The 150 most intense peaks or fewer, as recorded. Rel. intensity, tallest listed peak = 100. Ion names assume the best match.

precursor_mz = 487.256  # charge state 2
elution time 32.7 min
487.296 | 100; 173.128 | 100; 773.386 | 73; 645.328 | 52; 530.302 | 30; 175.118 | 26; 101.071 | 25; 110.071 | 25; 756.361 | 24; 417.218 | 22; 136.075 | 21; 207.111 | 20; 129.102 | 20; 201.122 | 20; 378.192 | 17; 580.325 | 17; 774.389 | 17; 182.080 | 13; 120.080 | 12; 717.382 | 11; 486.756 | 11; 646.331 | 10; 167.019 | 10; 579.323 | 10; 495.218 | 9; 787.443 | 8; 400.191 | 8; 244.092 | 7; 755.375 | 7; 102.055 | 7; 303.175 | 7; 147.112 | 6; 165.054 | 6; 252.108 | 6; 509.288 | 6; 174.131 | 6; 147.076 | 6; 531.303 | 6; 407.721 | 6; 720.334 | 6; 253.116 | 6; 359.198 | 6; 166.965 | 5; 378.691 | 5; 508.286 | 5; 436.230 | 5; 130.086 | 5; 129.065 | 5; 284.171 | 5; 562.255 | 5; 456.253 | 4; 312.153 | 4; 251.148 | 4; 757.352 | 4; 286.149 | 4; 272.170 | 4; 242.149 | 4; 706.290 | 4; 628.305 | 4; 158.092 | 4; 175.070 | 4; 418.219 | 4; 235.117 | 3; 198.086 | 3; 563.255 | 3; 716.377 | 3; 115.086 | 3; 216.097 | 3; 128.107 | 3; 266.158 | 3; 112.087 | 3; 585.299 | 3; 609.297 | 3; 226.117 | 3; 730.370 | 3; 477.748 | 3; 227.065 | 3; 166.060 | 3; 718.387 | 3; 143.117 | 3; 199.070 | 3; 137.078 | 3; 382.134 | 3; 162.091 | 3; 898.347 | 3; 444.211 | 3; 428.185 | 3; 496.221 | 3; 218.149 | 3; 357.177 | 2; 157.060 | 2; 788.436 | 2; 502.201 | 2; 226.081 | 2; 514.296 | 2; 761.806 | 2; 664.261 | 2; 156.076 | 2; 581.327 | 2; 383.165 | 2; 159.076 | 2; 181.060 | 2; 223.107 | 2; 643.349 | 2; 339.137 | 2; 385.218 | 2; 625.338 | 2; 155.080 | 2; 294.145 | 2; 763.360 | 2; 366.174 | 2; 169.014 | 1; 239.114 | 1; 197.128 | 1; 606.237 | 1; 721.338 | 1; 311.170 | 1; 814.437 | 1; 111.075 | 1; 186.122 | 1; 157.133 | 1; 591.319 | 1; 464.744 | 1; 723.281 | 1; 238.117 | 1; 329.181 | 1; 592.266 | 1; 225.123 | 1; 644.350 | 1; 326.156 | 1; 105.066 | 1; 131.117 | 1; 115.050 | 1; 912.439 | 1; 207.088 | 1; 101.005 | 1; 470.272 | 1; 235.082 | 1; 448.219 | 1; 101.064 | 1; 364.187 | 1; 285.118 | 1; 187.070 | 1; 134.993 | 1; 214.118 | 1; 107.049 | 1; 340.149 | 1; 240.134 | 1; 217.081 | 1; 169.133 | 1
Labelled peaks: imm Q = 101.071, imm R-17 = 112.087, y(1)-17 = 158.092, a(2) = 173.128, a(2)+i = 174.131, y(1) = 175.118, b(2) = 201.122, int(QD-28) = 216.097, int(LQ) = 242.149, int(QD) = 244.092, y(2)-17 = 286.149, y(2) = 303.175, b(3)-18 = 311.170, b(3)-17 = 312.153, b(3) = 329.181, int(LQD) = 357.177, y(6)-18(2+) = 378.192, y(6)-18(2+)+i = 378.691, y(3)-17 = 400.191, y(3) = 417.218, y(3)+i = 418.219, b(4) = 444.211, y(4) = 530.302, y(4)+i = 531.303, y(5)-17 = 628.305, y(5) = 645.328, y(5)+i = 646.331, y(6)-18 = 755.375, y(6)-17 = 756.361, y(6) = 773.386, y(6)+i = 774.389
Rank 1: SLQDINQR
Match probability: 99%
Mods: none; Formula: C39H68N14O15; Theoretical neutral mass: 972.4989 Da; Bonds covered: 6 of 7; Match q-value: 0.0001; From protein: Chaperone protein HscA homolog (hscA, Q9KTX8); Location: 92-99; Taxon: Vibrio cholerae; Order not shown by the fragments: S1-L2

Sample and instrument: Species sampled: Vibrio cholerae O1 biovar El Tor str. N16961. Enzymatic digestion was performed using trypsin. How were the spectra acquired? On Q Exactive Plus, using HCD.